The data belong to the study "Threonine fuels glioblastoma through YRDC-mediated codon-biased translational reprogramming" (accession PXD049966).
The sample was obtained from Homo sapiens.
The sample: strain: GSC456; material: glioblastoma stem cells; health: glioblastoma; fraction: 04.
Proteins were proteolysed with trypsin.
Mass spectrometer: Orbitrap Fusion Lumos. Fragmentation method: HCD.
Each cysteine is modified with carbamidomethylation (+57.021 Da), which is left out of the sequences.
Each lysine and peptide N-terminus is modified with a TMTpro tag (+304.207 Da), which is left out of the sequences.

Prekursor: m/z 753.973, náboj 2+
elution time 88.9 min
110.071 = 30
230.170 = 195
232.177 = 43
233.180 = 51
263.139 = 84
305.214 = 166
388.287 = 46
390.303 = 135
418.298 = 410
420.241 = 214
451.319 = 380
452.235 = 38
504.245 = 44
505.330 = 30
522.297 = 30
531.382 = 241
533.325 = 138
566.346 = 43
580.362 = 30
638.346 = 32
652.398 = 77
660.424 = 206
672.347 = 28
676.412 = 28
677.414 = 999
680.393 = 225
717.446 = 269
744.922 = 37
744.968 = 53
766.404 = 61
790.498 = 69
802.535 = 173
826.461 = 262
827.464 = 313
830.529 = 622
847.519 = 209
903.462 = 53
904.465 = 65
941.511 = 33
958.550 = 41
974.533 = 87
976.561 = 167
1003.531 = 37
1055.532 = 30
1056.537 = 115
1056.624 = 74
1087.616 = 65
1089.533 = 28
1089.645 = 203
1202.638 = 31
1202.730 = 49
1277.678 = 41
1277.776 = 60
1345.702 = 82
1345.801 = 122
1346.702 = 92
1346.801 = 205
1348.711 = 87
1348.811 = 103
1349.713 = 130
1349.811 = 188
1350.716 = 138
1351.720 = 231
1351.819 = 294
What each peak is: {"451.319": "y1", "580.362": "y2", "677.414": "y3", "790.498": "y4", "847.519": "y5", "976.561": "y6", "1089.645": "y7", "418.298": "b1", "531.382": "b2", "660.424": "b3", "717.446": "b4", "830.529": "b5", "1056.624": "b7", "958.550": "y6-H2O", "390.303": "a1", "802.535": "a5", "744.968": "prec-H2O^2", "305.214": "whole tag"}
Top candidate: LIEGLPEK [99%]
Formula: C57[13C]14H121N11[15N]4O19 | Calculated mass: 1505.9314 Da | Share of listed intensity explained: 50% | Backbone bonds with an ion: 7 of 7 | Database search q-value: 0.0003 | Organism: Homo sapiens | Neutral mass: 1505.931 Da